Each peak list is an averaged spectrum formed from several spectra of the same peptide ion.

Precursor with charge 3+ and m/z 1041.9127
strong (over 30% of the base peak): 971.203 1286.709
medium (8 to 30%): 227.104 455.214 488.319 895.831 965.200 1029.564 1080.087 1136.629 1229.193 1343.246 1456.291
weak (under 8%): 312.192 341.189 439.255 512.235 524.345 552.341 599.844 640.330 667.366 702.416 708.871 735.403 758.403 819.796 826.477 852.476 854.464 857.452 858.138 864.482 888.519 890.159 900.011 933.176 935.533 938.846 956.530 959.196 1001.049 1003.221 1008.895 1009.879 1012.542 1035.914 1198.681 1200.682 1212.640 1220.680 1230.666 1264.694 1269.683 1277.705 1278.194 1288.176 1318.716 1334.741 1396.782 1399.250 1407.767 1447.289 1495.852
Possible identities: {"VLPELN(+0.98)GKLTGMAFRVPTPNVSVVDLTVR": "99%"}
Formula: C140H235N37O41S | Calculated mass: 3122.7162 Da | Bonds covered: 20 of 28 | Organism: Escherichia coli | Stretches of unproven order: P17-T18, P19-V21, S22-V23, V24-D25, L26-R29
Peak assignments: {"488.32": "y4", "702.42": "y6", "888.52": "y8", "1198.68": "y11", "599.84": "y11++", "1396.78": "y13", "1495.85": "y14", "826.48": "y15++", "900.01": "y16++", "935.53": "y17++", "1001.05": "y18++", "1029.56": "y19++", "1080.09": "y20++", "1136.63": "y21++", "1200.68": "y22++", "1229.19": "y23++", "1286.71": "y24++", "1343.25": "y25++", "1407.77": "y26++", "938.85": "y26+++", "1456.29": "y27++", "971.20": "y27+++", "1008.90": "y28+++", "439.26": "b4", "552.34": "b5", "667.37": "b6", "852.48": "b8", "864.48": "b16++", "1318.72": "b25++", "1220.68": "y23-NH3++", "1277.71": "y24-H2O++", "1278.19": "y24-NH3++", "1334.74": "y25-NH3++", "1399.25": "y26-NH3++", "1447.29": "y27-H2O++", "524.35": "a5", "1035.91": "prec-H2O+++", "227.10": "PE internal", "455.21": "PELN(+0.98) internal", "512.24": "PELN(+0.98)G internal", "640.33": "PELN(+0.98)GK internal"}

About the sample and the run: Source organism: Escherichia coli. Fragmentation was done with HCD.